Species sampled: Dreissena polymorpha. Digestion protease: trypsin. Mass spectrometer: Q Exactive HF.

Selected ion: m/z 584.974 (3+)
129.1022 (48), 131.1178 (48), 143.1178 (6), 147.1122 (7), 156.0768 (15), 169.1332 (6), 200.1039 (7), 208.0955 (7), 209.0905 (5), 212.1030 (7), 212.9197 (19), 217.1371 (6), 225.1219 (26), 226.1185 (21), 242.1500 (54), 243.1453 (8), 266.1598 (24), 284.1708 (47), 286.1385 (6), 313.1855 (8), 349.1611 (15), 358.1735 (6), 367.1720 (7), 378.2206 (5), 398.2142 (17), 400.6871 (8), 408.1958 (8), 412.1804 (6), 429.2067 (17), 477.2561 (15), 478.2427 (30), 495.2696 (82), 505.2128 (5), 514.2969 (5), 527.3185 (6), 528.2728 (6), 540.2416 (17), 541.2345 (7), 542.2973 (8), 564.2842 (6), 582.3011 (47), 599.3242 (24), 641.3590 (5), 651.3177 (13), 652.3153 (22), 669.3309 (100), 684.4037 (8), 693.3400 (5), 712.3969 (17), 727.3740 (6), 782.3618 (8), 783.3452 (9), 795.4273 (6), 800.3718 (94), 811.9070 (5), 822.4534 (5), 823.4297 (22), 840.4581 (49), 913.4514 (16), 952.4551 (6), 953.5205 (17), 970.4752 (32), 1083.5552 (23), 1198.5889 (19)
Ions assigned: 129.1022 -> y1-H2O, 147.1122 -> y1, 200.1039 -> internal-QA, 212.1030 -> internal-PN, 225.1219 -> b2-NH3, 242.1500 -> b2, 243.1453 -> internal-NK, 266.1598 -> y2-H2O, 284.1708 -> y2, 286.1385 -> internal-DLG, 313.1855 -> b3, 349.1611 -> internal-PNH, 358.1735 -> internal-NKD, 398.2142 -> y3, 400.6871 -> y7++, 429.2067 -> internal-ANKD, 477.2561 -> y4-H2O, 478.2427 -> y4-NH3, 495.2696 -> y4, 564.2842 -> y5-H2O, 582.3011 -> y5, 651.3177 -> y6-H2O, 669.3309 -> y6, 782.3618 -> y7-H2O, 783.3452 -> y7-NH3, 800.3718 -> y7, 811.9070 -> y15-NH3++, 822.4534 -> b8-H2O, 823.4297 -> b8-NH3, 840.4581 -> b8, 913.4514 -> y8, 952.4551 -> y9-H2O, 970.4752 -> y9, 1083.5552 -> y10, 1198.5889 -> y11
Shortlist:
* IQANKDLGIMSSPNHK	firm, 99%
Modified residues: none
Theoretical neutral mass: 1751.8989 Da
Explained intensity: 73%
Backbone bonds with an ion: 13 of 15
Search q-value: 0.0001
Protein: Uncharacterized protein (DPMN_117771, A0A9D4JPL9)
Residues: 651-666
Precursor neutral mass: 1751.900 Da
Order not shown by the fragments: I1-Q2, N4-K5